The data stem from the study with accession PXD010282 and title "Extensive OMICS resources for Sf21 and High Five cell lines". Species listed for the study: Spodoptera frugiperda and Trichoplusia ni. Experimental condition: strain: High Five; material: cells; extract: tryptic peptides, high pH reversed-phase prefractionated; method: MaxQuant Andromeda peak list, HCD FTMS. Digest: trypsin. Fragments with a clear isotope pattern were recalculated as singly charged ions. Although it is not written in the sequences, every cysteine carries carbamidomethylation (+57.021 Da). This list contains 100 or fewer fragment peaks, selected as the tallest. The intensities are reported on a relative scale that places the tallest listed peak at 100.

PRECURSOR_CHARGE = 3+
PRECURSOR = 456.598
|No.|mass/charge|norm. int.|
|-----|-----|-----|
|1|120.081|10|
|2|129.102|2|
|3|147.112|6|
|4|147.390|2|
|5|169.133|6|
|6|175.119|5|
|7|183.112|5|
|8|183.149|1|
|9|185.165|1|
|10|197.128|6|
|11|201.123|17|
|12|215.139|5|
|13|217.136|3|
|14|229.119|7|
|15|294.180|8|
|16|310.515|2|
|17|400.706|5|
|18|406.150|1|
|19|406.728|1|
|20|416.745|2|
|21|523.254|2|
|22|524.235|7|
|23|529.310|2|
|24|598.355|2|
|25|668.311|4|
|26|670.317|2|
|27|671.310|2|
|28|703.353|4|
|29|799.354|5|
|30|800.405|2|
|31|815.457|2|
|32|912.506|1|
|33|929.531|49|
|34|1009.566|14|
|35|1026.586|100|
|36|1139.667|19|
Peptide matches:
* EVIPPFRPAVSR [99%]
Mods: none; Chemical formula: C63H102N18O16; Calculated monoisotopic mass: 1366.7721 Da; Explained intensity: 73%; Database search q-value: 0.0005; From protein: Ribosomal protein S6 kinase (LOC113497899, A0A7E5VZH6)
Assigned peaks: 120.081 is imm F, 175.119 is y(1), 201.123 is a(2), 229.119 is b(2), 416.745 is y(7)^2+, 529.310 is y(5), 815.457 is y(7)-17, 912.506 is y(8)-17, 929.531 is y(8), 1009.566 is y(9)-17, 1026.586 is y(9), 1139.667 is y(10)